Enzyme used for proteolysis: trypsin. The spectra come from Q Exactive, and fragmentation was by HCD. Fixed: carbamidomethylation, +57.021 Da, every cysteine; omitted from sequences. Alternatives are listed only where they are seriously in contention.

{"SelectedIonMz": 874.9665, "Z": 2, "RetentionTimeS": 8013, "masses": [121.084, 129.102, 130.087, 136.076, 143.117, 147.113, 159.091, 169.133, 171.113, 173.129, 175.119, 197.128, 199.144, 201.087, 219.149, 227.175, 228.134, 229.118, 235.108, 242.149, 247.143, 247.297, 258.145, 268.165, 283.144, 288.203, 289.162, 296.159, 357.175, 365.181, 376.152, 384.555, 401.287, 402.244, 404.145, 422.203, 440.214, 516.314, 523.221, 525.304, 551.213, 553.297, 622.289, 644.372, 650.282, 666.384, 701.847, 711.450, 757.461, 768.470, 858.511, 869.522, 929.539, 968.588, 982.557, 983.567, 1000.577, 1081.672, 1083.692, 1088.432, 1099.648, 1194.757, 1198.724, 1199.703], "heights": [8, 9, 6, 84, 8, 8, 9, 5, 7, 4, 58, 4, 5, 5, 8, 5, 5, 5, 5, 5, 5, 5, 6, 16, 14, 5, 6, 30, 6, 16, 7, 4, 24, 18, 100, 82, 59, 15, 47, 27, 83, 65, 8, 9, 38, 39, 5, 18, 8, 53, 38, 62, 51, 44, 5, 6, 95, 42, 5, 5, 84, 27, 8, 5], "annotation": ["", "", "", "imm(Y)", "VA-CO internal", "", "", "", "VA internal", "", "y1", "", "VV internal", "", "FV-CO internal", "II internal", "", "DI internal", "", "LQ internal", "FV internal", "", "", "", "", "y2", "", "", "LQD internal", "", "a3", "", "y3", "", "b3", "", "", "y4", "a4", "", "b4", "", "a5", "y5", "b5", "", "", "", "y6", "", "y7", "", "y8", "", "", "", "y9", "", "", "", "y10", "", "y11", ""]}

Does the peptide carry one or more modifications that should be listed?
Yes, it carries cyclisation to pyroglutamate on the N-terminus.

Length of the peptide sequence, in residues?
15 residues in total.

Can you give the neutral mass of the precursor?
The expression (m/z − 1.00728) × 2 evaluates to 1747.918 Da.

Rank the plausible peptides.
[-17.0265]-QEYFVVAATLQDIIR, confident, 99%

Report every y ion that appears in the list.
y1, y2, y3, y4, y5, y6, y7, y8, y9, y10 and y11.